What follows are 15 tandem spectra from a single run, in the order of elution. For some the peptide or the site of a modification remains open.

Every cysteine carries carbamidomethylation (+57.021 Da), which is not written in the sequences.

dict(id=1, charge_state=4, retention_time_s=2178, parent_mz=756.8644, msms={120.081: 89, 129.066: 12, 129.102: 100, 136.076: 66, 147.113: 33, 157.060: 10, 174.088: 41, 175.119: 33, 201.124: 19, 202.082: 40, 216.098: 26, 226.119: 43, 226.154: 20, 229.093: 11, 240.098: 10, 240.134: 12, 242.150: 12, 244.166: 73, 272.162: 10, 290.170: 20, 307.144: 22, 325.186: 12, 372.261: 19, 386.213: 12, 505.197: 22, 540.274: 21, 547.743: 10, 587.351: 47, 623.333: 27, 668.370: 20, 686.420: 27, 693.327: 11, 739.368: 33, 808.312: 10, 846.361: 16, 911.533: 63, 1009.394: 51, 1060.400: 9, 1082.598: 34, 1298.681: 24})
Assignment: NSSNKTM(ox)DDIVFGNGQSQGNPQVSQKPK as its M+3 isotope (45%) / NSSNKTM(ox)DDIVFGN(deam)GQSQGNPQVSQKPK as its M+2 isotope (30%) / NSSNKTM(ox)DDIVFGNGQSQ(deam)GNPQVSQKPK as its M+2 isotope (10%) / anything else (15%)
The extra dalton could be deamidation or an isotope peak.
Organism: Treponema denticola
Peak assignments (first sequence): 129.102 y1-H2O; 120.081 F immonium; 244.166 y2; 911.533 y8; 1009.394 b9; 587.351 y5; 226.119 int(PQ); 174.088 a2; 202.082 b2; 1082.598 y10; 147.113 y1; 686.420 y6; 216.098 int(QS); 505.197 b9 2+; 540.274 int(PQVSQ); 226.154 y2-H2O; 668.370 int(PQVSQK); 372.261 y3; 325.186 int(PQV); 242.150 y4-NH3 2+; 229.093 int(GNG); 272.162 y7 3+

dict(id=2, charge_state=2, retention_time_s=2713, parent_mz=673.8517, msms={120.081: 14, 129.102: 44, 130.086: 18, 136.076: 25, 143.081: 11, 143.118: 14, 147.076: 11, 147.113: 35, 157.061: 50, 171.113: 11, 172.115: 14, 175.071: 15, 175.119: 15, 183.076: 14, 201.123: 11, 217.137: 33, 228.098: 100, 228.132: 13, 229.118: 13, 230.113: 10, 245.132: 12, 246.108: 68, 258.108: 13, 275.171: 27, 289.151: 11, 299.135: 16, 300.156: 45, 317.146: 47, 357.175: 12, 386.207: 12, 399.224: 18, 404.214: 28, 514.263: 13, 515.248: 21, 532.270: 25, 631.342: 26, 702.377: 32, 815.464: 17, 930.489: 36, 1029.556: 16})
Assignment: SSAAVDLAVQEGAK as its M+1 isotope (99%)
Chemical formula: C56H96N16O22 | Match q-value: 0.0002 | Organism: Treponema denticola
Peak assignments: 228.098 b3-H2O; 246.108 b3; 157.061 b2-H2O; 317.146 b4; 300.156 int(DLA); 129.102 y1-H2O; 930.489 y9; 147.113 y1; 702.377 y7; 404.214 y4; 275.171 y3; 631.342 y6; 532.270 y5; 515.248 y5-NH3; 399.224 int(AVDL); 130.086 y1-NH3; 815.464 y8; 299.135 b4-H2O; 1029.556 y10; 175.071 b2; 143.118 int(AV-CO); 514.263 y5-H2O; 229.118 int(DL); 258.108 int(QE); 386.207 y4-H2O; 357.175 int(VQE); 171.113 int(AV); 143.081 int(AA); 201.123 y2-NH3; 289.151 a4; 147.076 a2; 230.113 int(SAA)

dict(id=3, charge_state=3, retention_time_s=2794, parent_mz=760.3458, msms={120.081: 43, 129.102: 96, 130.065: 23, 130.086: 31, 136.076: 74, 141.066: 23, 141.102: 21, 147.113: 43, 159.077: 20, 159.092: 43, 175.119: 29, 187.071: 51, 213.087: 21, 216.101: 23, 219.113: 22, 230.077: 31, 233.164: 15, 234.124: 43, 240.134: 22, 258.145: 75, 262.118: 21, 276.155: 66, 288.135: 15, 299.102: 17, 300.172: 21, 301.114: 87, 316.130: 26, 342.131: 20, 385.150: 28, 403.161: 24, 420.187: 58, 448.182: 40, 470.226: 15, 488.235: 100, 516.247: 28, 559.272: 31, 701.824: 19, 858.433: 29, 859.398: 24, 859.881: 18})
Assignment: ADNFIWEADDDKGNKAPDEK as its M+1 isotope (99%)
Chemical formula: C98H144N26O37 | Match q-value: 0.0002 | Organism: Treponema denticola
Peak assignments: 488.235 y4; 129.102 y1-H2O; 301.114 b3; 258.145 y2-H2O; 276.155 y2; 420.187 a4; 187.071 b2; 120.081 F immonium; 234.124 int(NF-CO); 147.113 y1; 159.092 W immonium; 448.182 b4; 230.077 int(DN); 559.272 y5; 130.086 y1-NH3; 858.433 y8; 316.130 int(WE); 300.172 int(IW); 262.118 int(NF); 213.087 int(PD); 342.131 int(PDE); 159.077 a2; 701.824 y13 2+; 288.135 int(WE-CO); 470.226 y4-H2O

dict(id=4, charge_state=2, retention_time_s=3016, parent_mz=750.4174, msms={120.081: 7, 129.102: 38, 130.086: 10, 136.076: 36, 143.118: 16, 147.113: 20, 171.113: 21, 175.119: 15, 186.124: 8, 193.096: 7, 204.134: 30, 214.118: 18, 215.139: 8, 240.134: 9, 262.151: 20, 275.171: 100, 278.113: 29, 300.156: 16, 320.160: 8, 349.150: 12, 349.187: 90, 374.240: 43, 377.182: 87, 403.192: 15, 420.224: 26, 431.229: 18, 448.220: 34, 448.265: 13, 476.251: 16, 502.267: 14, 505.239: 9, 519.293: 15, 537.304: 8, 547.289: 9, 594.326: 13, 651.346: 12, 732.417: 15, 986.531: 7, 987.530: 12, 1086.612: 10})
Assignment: RQVRPMSDRVAGK (40%) / AVEIVTLNPEEKR as its M+2 isotope (20%) / anything else (40%)
The fragments do not clearly separate these candidates.
Peak assignments (first sequence): 275.171 y3; 374.240 y4; 129.102 y1-H2O; 204.134 y2; 147.113 y1; 130.086 y1-NH3; 186.124 y2-H2O

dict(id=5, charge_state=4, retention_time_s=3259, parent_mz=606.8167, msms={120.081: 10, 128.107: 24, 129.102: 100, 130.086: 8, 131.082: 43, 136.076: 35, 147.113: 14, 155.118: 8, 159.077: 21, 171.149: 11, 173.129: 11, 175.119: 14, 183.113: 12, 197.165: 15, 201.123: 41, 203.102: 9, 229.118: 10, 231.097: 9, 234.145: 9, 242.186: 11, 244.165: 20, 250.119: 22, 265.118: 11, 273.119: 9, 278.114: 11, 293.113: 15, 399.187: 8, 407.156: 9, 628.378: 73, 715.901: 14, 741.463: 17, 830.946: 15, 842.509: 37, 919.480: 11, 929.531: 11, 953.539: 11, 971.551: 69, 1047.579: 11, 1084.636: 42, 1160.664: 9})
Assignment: SANYEVVTEGNVIKDKLNNTSK as its M+1 isotope (90%)
Chemical formula: C103H171N29O38 | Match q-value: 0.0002 | Organism: Treponema denticola
Peak assignments: 129.102 y1-H2O; 131.082 a2; 136.076 Y immonium; 159.077 b2; 830.946 y15 2+; 147.113 y1; 715.901 y13 2+; 1047.579 y9; 919.480 y8; 273.119 b3; 407.156 int(NYE); 234.145 y2; 1160.664 y10; 130.086 y1-NH3

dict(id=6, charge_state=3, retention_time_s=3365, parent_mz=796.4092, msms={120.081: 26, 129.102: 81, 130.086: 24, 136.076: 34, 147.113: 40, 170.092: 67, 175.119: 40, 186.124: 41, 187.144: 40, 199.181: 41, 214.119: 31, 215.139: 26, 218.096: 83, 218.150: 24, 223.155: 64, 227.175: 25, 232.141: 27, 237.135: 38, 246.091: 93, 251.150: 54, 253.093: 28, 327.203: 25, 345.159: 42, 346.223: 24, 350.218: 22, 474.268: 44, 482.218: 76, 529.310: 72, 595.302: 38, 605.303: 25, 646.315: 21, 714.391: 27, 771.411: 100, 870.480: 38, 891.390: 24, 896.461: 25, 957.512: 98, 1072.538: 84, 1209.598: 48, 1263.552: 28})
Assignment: NMVHIILNNGAHDSVGGQPTVGR as its M+1 isotope (99%)
Chemical formula: C100H164N34O32S | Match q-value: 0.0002 | Organism: Treponema denticola
Peak assignments: 771.411 y8; 957.512 y10; 246.091 b2; 1072.538 y11; 218.096 a2; 482.218 b4; 529.310 y5; 223.155 int(HI-CO); 251.150 int(HI); 1209.598 y12; 345.159 b3; 199.181 int(II-CO); 175.119 y1; 870.480 y9; 237.135 int(VH); 595.302 b5; 214.119 int(VGG); 253.093 int(HD); 714.391 y7; 232.141 y2; 227.175 int(II); 896.461 y18 2+; 605.303 y12 2+; 350.218 int(VHI)

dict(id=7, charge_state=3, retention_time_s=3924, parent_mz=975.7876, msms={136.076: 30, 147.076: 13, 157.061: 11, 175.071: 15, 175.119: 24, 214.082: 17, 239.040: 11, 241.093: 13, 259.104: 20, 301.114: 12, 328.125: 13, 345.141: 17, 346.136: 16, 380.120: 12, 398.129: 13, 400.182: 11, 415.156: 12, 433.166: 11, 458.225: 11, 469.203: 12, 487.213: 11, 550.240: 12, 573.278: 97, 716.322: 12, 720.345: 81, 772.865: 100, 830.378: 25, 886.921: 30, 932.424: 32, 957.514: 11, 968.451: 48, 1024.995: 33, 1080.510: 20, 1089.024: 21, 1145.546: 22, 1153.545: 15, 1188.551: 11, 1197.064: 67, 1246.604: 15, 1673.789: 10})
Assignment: SSGNSVSEQLYLDINGDGRPDAVSQCR as its M+1 isotope (99%)
Chemical formula: C118H190N38O47S | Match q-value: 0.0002 | Organism: Treponema denticola
Peak assignments: 772.865 y14 2+; 573.278 y10 2+; 720.345 y6; 1197.064 y21 2+; 968.451 y17 2+; 1024.995 y18 2+; 932.424 y8; 136.076 Y immonium; 886.921 y16 2+; 830.378 y15 2+; 175.119 y1; 1145.546 y10; 1089.024 y19 2+; 259.104 int(SGN); 1080.510 y19-NH3 2+; 345.141 int(SEQ); 214.082 b3-H2O; 346.136 b4; 1153.545 y20 2+; 175.071 b2; 1246.604 y22 2+; 147.076 a2; 328.125 b4-H2O; 241.093 int(SGN-H2O); 415.156 b5-H2O; 716.322 y13 2+; 550.240 y4; 458.225 int(SEQL); 400.182 int(DING); 433.166 b5; 1188.551 y21-NH3 2+; 157.061 b2-H2O

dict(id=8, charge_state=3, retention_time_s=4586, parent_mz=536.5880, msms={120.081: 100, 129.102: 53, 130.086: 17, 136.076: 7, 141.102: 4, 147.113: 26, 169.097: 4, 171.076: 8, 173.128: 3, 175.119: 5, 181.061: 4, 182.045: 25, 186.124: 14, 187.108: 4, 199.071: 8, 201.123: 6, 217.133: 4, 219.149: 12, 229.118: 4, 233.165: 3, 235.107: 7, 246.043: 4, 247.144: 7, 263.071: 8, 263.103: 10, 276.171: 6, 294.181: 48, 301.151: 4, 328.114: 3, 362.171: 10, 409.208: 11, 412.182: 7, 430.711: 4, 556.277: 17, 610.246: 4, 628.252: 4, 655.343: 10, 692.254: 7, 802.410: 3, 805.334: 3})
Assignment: DM(ox)EGKDLFVFDFK as its M+1 isotope (99%)
Chemical formula: C74H107N15O23S | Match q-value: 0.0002 | Organism: Treponema denticola
Peak assignments: 120.081 F immonium; 129.102 y1-H2O; 294.181 y2; 147.113 y1; 556.277 y4; 130.086 y1-NH3; 186.124 int(GK); 219.149 int(FV-CO); 409.208 y3; 362.171 int(VFD); 655.343 y5; 263.103 int(FD); 199.071 b2-CH4SO; 263.071 b2; 692.254 b6; 247.144 int(FV); 235.107 int(FD-CO); 201.123 int(DL-CO); 276.171 y2-H2O; 229.118 int(DL); 301.151 int(GKD); 805.334 b7; 802.410 y6; 328.114 b3-CH4SO

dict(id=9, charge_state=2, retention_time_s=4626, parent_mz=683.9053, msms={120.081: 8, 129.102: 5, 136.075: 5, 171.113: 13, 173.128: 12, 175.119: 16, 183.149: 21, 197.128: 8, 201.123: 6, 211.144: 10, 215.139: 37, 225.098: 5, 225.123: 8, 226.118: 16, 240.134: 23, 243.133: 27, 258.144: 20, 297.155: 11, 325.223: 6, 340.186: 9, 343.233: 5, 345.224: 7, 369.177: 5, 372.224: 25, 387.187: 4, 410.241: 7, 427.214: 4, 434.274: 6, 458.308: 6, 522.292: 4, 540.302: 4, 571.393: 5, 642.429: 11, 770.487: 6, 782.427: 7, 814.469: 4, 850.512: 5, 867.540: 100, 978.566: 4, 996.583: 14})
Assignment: EIVPIESLLPQK as its M+1 isotope (65%) / anything else (35%)
Peak assignments: 215.139 a2; 243.133 b2; 372.224 y3; 258.144 y2-NH3; 340.186 int(PIE); 225.123 b2-H2O; 129.102 y1-H2O; 814.469 y7; 540.302 int(PIESL)

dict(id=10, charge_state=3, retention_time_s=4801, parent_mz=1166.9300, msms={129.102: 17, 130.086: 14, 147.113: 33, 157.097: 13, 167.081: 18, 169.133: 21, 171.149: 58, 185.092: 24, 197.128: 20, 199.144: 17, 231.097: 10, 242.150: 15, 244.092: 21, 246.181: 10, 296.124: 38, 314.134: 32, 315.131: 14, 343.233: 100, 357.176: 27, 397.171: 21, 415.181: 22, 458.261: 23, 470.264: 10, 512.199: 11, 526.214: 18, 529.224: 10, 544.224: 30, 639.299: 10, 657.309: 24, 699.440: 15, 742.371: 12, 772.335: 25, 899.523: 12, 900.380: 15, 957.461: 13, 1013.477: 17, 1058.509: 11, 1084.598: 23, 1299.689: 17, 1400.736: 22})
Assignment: VVPSETELDQLLQGEVDMLTSQGQAEKIDPVK as its M+2 isotope (85%) / anything else (15%)
Chemical formula: C150H250N38O55S | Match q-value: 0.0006 | Organism: Treponema denticola
Peak assignments: 343.233 y3; 171.149 a2; 296.124 int(PSE-H2O); 147.113 y1; 314.134 int(PSE); 544.224 int(PSETE); 357.176 int(LDQ); 185.092 int(PS); 657.309 int(PSETEL); 458.261 y4; 1084.598 y10; 1400.736 y13; 415.181 int(PSET); 169.133 int(VP-CO); 244.092 int(DQ); 197.128 int(VP); 167.081 int(PS-H2O); 199.144 b2; 1299.689 y12; 129.102 y1-H2O; 699.440 y6; 242.150 int(QL); 130.086 y1-NH3; 315.131 int(QGE); 157.097 int(PS-CO); 899.523 y8; 231.097 int(ET); 246.181 y2

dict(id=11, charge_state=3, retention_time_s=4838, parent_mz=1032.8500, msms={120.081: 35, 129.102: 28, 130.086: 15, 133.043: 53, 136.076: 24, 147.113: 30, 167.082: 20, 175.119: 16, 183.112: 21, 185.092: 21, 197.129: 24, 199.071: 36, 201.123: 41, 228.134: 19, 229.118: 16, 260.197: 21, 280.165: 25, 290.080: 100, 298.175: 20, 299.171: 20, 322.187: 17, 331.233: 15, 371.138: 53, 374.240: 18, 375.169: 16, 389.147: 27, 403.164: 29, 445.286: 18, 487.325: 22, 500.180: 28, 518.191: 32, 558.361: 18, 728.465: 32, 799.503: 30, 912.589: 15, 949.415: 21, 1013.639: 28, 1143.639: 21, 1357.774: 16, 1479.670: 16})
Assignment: EVCEIPVWHDDAQGTACITLAGLLNAIK as its M+2 isotope (90%)
Chemical formula: C135H216N36O43S2 | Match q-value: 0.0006 | Organism: Treponema denticola
Peak assignments: 133.043 C(cam) immonium; 371.138 b3-H2O; 201.123 a2; 728.465 y7; 518.191 b4; 147.113 y1; 799.503 y8; 403.164 int(CEI); 129.102 y1-H2O; 500.180 b4-H2O; 1013.639 y10; 389.147 b3; 260.197 y2; 299.171 int(LNA); 558.361 y5; 229.118 b2; 1357.774 y13; 375.169 int(CIT); 130.086 y1-NH3; 912.589 y9; 331.233 y3

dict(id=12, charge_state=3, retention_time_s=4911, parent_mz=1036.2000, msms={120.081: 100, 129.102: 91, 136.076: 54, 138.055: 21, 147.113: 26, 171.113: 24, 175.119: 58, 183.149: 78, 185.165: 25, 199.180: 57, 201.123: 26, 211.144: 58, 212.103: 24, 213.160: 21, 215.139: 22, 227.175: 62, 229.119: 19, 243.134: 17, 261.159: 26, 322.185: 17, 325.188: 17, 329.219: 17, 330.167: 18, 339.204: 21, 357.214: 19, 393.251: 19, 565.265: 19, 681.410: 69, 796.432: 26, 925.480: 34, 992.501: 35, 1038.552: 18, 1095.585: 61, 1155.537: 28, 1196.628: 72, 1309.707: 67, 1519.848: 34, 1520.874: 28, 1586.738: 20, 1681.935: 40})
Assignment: ILVGCINHESN(deam)SFNPIITGIEDFVIFR as its M+1 isotope (25%) / ILVGCIN(deam)HESNSFNPIITGIEDFVIFR as its M+1 isotope (25%) / ILVGCINHESNSFN(deam)PIITGIEDFVIFR as its M+1 isotope (20%) / ILVGCINHESNSFNPIITGIEDFVIFR as its M+2 isotope (20%)
The extra dalton could be deamidation or an isotope peak.
Organism: Treponema denticola
Peak assignments (first sequence): 120.081 F immonium; 183.149 int(PI-CO); 1196.628 y10; 681.410 y5; 1309.707 y11; 227.175 b2; 1095.585 y9; 175.119 y1; 211.144 int(PI); 199.180 a2; 1519.848 y13; 925.480 y7; 261.159 int(IF); 796.432 y6; 185.165 int(LV-CO); 212.103 int(NP); 171.113 int(GI); 215.139 int(IT); 213.160 int(LV); 1586.738 b14; 1038.552 y8; 322.185 y2; 325.188 int(NPI); 243.134 int(IE)

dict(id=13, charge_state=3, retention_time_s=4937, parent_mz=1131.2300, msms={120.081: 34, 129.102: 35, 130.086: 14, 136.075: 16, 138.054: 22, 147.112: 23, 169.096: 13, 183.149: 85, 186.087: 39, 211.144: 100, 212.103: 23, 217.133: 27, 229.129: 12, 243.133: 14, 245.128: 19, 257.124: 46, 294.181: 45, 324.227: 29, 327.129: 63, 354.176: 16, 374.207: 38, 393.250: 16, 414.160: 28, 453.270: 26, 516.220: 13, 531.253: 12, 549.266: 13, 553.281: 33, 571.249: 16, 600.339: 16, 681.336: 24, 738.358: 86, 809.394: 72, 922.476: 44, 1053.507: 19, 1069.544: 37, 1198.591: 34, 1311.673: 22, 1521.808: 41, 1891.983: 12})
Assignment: GKDFTPIYMPFPNDSSAPLLEFLAGGACVFK as its M+2 isotope (90%)
Chemical formula: C158H233N35O44S2 | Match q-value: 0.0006 | Organism: Treponema denticola
Peak assignments: 211.144 int(PI); 738.358 y7; 183.149 int(PI-CO); 809.394 y8; 327.129 int(PND); 257.124 int(AGGA); 294.181 y2; 1521.808 y14; 186.087 int(AGG); 374.207 int(PIY); 1069.544 y10; 129.102 y1-H2O; 120.081 F immonium; 1198.591 y11; 553.281 y4; 324.227 int(PLL); 414.160 int(PNDS); 217.133 int(PF-CO); 453.270 int(PLLE); 681.336 y6; 212.103 int(PN); 147.112 y1; 1311.673 y12; 245.128 int(PF); 1053.507 b9; 600.339 int(PLLEF); 393.250 y3; 136.075 Y immonium; 571.249 int(PFPND); 130.086 y1-NH3; 243.133 int(LE); 549.266 b5; 169.096 b2-NH3; 531.253 b5-H2O

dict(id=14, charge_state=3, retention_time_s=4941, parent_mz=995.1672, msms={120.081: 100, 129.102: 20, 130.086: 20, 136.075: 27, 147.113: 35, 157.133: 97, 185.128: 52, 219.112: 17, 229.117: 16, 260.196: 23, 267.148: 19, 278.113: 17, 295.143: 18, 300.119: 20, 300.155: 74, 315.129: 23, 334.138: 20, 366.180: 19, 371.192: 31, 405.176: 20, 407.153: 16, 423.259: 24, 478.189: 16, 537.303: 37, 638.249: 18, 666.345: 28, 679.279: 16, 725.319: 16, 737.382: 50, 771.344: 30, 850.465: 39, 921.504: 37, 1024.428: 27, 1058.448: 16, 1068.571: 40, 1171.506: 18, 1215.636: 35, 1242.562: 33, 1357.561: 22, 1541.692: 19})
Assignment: AIDAFSDALSHNPSDLLFFALAENYIK as its M+1 isotope (99%)
Chemical formula: C138H204N32O42 | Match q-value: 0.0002 | Organism: Treponema denticola
Peak assignments: 120.081 F immonium; 157.133 a2; 300.155 b3; 185.128 b2; 737.382 y6; 1068.571 y9; 850.465 y7; 921.504 y8; 537.303 y4; 147.113 y1; 1215.636 y10; 1242.562 b12; 371.192 b4; 771.344 b15 2+; 666.345 y5; 136.075 Y immonium; 423.259 y3; 315.129 int(AEN); 260.196 y2; 130.086 y1-NH3; 129.102 y1-H2O; 334.138 int(DAF); 300.119 int(PSD); 1541.692 b15; 366.180 int(FFA); 267.148 int(FF-CO); 295.143 int(FF); 278.113 int(NY); 219.112 int(AF); 478.189 int(AENY); 229.117 int(ID); 407.153 int(ENY)

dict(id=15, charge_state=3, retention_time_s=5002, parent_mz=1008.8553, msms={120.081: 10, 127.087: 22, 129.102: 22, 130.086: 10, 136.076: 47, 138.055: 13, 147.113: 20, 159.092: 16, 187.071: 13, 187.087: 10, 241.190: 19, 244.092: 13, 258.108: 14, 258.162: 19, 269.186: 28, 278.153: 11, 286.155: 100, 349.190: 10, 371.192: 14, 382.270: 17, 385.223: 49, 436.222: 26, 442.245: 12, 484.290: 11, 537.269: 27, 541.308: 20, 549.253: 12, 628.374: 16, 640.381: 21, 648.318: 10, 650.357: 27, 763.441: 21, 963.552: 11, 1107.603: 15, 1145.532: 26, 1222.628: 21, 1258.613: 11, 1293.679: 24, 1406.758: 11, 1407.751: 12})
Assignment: VWVVGVDVDQYAEGVIADGSSIILTSAMK as its M+2 isotope (98%)
Chemical formula: C135H216N32O44S | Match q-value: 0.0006 | Organism: Treponema denticola
Peak assignments: 286.155 b2; 385.223 b3; 136.076 Y immonium; 650.357 y6; 537.269 y5; 436.222 y4; 1293.679 y13; 129.102 y1-H2O; 1222.628 y12; 640.381 b6; 763.441 y7; 541.308 b5; 147.113 y1; 258.162 a2; 159.092 W immonium; 1107.603 y11; 258.108 int(AEG); 371.192 int(VGVD); 187.071 int(EG); 244.092 int(DQ); 442.245 int(WVVG); 1407.751 y14 isotope; 1406.758 y14; 484.290 b4; 963.552 y9; 278.153 y2; 349.190 y3; 130.086 y1-NH3

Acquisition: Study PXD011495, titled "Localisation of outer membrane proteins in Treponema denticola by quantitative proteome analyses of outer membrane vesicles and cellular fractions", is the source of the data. The sample material stems from Treponema denticola ATCC 35405. SDS-PAGE for 6 min, in-gel trypsin digestion, Orbitrap (Q Exactive) LC-MS/MS, label-free quantification with MaxQuant. The protease used was trypsin. The mass spectrometer used for acquisition was Q Exactive.